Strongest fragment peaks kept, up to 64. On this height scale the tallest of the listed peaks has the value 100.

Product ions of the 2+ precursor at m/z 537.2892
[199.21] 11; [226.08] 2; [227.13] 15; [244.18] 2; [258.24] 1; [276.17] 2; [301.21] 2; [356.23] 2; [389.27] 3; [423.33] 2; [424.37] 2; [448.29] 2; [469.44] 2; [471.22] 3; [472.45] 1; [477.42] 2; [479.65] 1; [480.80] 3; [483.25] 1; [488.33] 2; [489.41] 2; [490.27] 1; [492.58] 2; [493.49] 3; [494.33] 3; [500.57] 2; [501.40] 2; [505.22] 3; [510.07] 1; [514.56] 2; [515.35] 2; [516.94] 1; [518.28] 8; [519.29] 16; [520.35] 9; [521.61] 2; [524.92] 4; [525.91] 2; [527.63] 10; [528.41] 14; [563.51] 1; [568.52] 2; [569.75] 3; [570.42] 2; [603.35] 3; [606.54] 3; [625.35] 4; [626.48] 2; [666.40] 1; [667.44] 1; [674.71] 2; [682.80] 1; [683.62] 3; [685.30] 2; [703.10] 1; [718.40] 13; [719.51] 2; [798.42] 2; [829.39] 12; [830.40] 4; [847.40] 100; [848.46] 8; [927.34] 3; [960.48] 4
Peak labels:
- y7, 847.40
- b2, 227.13
- p-H2O++, 528.41
- y6, 718.40
- y7-H2O, 829.39
- a2, 199.21
- y7 isotope, 848.46
- y8, 960.48
- y8++, 480.80
- y5, 603.35
- y3, 389.27
- b8, 927.34
- b4, 471.22
- y4, 488.33
- y7++, 424.37
- b7, 798.42
- b3, 356.23
- y6 isotope, 719.51
Interpretation: LLEDDVIEK - almost certain
Modified residues: none
Molecular formula: C47H80N10O18
Explained intensity: 61%
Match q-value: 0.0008
Precursor neutral mass: 1072.564 Da
Residues whose order the peaks leave open: none

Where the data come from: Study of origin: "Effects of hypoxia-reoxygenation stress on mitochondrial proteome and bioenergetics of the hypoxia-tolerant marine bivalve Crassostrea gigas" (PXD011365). Species sampled: Magallana gigas. Conditions of this sample: material: gill mitochondria. Protease: trypsin. Fragmentation was carried out by CID. Fragments were measured at unit resolution, so match them within 0.5 m/z.